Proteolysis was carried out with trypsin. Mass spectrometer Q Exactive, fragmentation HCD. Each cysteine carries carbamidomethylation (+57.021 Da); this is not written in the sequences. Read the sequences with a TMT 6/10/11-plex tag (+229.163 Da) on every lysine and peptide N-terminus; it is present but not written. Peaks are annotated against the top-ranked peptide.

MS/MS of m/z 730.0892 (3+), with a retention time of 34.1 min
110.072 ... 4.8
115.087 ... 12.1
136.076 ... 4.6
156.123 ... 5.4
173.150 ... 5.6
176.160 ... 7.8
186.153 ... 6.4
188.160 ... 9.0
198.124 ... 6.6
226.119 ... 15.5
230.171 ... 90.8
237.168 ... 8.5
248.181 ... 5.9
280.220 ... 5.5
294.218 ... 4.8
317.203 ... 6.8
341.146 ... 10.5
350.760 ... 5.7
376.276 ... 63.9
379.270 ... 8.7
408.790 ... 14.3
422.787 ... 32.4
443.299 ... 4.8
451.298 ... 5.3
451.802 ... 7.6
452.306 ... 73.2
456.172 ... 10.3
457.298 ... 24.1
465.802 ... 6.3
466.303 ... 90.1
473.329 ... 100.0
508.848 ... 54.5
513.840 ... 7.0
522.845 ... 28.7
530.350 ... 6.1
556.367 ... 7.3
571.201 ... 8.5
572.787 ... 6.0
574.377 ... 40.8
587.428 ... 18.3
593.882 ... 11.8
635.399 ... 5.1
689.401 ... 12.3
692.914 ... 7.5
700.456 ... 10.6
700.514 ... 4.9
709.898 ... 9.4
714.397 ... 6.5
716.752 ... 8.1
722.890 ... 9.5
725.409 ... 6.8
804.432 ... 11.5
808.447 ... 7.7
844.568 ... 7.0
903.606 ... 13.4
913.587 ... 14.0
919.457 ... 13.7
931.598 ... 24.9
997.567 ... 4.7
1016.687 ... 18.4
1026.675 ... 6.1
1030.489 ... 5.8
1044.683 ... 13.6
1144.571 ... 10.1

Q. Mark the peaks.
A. internal PQ-CO 198.124, internal PQ 226.119, cleaved tag 230.171, y2++ 237.168, b1++ 294.218, internal PQD 341.146, b2++ 350.760, y1 376.276, b3++ 379.270, b4++ 422.787, internal PQDD 456.172, b5-H2O++ 457.298, b5++ 466.303, y2 473.329, b6-H2O++ 513.840, b6++ 522.845, y3-H2O 556.367, internal PQDDD 571.201, y8++ 572.787, y3 574.377, b1 587.428, b8++ 635.399, y4 689.401, b9++ 692.914, b2 700.514, y5 804.432, b4 844.568, a5 903.606, b5-H2O 913.587, y6 919.457, b5 931.598, a6 1016.687, b6-H2O 1026.675, y7-NH3 1030.489, b6 1044.683, y8 1144.571

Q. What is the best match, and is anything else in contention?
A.
1. KLGSSLPQDDDTPK (prob. 0.99)

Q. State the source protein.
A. Transforming acidic coiled-coil-containing protein 2 (Tacc2, Q9JJG0), residues 732 to 745.

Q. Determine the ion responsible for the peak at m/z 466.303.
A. m/z 466.303 is b5++: the first 5 residues (KLGSS), charge 2+.

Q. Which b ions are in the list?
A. b1, b2, b3, b4, b5, b6, b8 and b9.